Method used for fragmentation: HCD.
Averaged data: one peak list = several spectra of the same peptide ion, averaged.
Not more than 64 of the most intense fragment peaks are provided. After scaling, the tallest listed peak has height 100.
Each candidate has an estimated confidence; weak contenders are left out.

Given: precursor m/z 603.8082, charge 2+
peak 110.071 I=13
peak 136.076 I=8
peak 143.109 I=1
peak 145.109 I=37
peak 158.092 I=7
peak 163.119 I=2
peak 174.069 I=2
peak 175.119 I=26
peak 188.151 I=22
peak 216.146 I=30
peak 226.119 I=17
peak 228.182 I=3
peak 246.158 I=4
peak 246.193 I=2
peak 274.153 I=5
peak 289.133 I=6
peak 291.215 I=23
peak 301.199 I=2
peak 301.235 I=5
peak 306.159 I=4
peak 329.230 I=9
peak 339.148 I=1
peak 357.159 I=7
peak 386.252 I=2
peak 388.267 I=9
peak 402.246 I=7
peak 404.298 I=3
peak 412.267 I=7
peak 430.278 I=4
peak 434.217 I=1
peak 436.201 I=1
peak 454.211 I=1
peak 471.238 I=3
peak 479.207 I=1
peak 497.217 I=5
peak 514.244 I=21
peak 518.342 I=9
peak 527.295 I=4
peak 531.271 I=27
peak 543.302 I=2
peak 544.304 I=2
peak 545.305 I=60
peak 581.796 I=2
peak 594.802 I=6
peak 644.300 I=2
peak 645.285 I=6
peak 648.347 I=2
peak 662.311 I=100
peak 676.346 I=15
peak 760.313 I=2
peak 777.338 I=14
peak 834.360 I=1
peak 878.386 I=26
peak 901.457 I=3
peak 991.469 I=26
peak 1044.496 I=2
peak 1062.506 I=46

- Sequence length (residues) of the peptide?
  9 amino acid residues.

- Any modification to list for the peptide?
  Yes. To be listed: an iTRAQ 4-plex tag on the N-terminus.

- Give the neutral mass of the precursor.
  Mass (neutral) 1205.602 Da, computed as (m/z − 1.00728) × 2.

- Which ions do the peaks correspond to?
  175.12: y1
306.16: y2
434.22: y3
531.27: y4
662.31: y5
777.34: y6
878.39: y7
991.47: y8
216.15: b1
329.23: b2
430.28: b3
545.31: b4
676.35: b5
901.46: b7
158.09: y1-NH3
289.13: y2-NH3
514.24: y4-NH3
645.29: y5-NH3
760.31: y6-NH3
412.27: b3-H2O
527.30: b4-H2O
188.15: a1
301.24: a2
648.35: a5
594.80: precursor-H2O^2
226.12: internal PQ
357.16: internal MPQ
145.11: intact tag

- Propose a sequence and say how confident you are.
  (itraq4)-ALTDMPQMR
Reliability: 99%

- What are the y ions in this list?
  y1, y2, y3, y4, y5, y6, y7 and y8.

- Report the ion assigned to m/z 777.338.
  It is y6 at m/z 777.338: the last 6 residues (DMPQMR), charge 1+.

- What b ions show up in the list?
  b1, b2, b3, b4, b5 and b7.